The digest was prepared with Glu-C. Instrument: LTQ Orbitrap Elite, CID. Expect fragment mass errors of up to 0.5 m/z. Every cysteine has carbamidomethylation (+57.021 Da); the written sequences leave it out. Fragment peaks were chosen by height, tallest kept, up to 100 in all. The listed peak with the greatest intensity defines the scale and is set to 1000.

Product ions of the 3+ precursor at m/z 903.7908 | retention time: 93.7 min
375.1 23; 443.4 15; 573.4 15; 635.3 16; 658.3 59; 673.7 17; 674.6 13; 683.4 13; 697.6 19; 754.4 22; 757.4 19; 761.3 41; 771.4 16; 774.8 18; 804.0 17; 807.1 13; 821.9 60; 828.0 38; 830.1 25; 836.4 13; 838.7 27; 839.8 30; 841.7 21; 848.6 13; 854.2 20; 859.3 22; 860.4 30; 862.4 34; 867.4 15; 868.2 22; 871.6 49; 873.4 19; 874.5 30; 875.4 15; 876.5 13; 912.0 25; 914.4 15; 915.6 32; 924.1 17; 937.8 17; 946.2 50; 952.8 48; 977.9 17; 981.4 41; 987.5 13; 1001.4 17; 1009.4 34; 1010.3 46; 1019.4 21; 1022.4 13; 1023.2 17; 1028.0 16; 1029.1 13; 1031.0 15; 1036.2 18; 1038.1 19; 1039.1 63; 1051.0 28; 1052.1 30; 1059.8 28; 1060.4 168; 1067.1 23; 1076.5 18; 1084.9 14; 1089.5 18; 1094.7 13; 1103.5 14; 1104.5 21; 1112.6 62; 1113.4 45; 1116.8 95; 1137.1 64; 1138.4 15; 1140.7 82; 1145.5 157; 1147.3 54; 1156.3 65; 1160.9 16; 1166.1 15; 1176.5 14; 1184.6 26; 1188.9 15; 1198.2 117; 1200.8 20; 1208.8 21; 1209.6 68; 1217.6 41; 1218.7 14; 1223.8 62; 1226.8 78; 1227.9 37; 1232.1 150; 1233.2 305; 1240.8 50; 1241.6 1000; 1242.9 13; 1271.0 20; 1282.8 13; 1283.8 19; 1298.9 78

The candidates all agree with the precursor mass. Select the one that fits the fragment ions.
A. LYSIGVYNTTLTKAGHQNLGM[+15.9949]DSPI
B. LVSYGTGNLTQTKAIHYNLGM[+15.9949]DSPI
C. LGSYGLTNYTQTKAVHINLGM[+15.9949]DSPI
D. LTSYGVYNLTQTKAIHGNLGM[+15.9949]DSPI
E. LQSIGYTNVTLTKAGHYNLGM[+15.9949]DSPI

C: LGSYGLTNYTQTKAVHINLGM[+15.9949]DSPI.

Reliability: 0.98
Peak assignments: 862.4 y8, 868.2 b16++, 1060.4 y19++, 1112.6 y10, 1113.4 y10 iso1, 1116.8 y20++, 1145.5 y21++, 1226.8 y22++, 1232.1 b23-H2O++, 1298.9 y24++